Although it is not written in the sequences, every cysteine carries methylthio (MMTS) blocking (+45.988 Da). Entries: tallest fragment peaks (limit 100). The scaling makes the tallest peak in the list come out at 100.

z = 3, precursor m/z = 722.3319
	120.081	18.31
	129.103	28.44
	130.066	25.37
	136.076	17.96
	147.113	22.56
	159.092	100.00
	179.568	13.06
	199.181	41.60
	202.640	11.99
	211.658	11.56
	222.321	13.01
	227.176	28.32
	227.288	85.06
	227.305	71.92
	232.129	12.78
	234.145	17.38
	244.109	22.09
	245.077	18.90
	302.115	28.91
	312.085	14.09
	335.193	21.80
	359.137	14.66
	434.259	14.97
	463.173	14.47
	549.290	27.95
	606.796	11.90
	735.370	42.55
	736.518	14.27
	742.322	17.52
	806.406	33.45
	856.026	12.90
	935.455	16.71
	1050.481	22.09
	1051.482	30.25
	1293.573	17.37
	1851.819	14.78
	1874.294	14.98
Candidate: LLMDDNGLGWDEAWDVTSK
Certainty: very strong, 99%
Modifications: none
Formula: C95H141N23O33S
Calculated mass: 2163.9783 Da
Precursor mass error: -2.0 ppm
Share of listed intensity explained: 44%
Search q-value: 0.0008
Order not fixed by the main ion series: M3-L8, G9-W10
Fragment annotation: 147.113 is y1, 234.145 is y2, 335.193 is y3, 434.259 is y4, 549.290 is y5, 735.370 is y6, 806.406 is y7, 935.455 is y8, 1050.481 is y9, 1293.573 is y11, 227.176 is b2, 129.103 is y1-H2O, 199.181 is a2, 244.109 is internal GW, 245.077 is internal DE, 302.115 is internal WD, 359.137 is internal GWD

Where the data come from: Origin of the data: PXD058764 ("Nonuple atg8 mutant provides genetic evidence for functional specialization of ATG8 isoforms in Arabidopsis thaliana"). Sample from Arabidopsis thaliana. Recorded for this sample: strain: Col-0; material: seedlings, 7-day-old; extract: streptavidin pull-down of biotinylated proteins, on-bead trypsin digest. The proteins underwent trypsin digestion. Instrument used: Orbitrap Exploris 480. Fragmentation used: HCD.